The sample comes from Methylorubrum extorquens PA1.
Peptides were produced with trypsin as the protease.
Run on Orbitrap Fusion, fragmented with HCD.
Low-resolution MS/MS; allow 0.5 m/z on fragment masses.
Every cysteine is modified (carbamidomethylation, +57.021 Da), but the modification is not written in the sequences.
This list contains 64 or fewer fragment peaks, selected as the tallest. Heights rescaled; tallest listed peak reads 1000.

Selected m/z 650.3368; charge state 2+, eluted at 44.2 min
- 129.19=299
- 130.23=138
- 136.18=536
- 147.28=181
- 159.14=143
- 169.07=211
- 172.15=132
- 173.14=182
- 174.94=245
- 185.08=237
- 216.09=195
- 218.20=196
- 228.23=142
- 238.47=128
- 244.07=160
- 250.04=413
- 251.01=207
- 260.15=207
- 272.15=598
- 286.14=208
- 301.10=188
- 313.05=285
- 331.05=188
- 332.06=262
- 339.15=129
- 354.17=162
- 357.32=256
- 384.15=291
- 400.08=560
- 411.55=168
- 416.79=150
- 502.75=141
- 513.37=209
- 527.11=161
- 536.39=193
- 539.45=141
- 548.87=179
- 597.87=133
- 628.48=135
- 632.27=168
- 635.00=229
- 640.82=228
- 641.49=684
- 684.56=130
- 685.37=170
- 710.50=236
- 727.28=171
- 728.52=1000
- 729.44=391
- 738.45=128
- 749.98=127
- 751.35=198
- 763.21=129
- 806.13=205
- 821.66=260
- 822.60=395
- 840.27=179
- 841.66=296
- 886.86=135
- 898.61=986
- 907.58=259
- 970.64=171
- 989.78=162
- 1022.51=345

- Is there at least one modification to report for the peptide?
  No, there is none to report.

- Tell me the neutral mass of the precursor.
  1298.659 Da, calculated as (m/z − 1.00728) × 2.

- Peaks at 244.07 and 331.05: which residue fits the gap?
  The gap comes to 86.98. The residue that fits is serine (S), residue mass 87.03.

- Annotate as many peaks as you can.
  b2	173.14
a3	216.09
b3	244.07
y2	272.15
b4-H2O	313.05
b4	331.05
b5-H2O	384.15
y3	400.08
y4	513.37
y7-H2O	710.50
y7	728.52
y7 iso1	729.44
y8	841.66
y9	898.61

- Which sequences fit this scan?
  DGASAGLSGAIQPR
P(correct): 99%

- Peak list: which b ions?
  b2, b3 and b4.

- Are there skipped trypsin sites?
  No, none.

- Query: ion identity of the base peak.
  The ion y7 accounts for m/z 728.52: the last 7 residues (SGAIQPR), charge 1+.

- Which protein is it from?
  N-acetyltransferase (KEC54_01475, A0AAX3WFP1), residues 152 to 165; it is shared, with other genes numbering 1.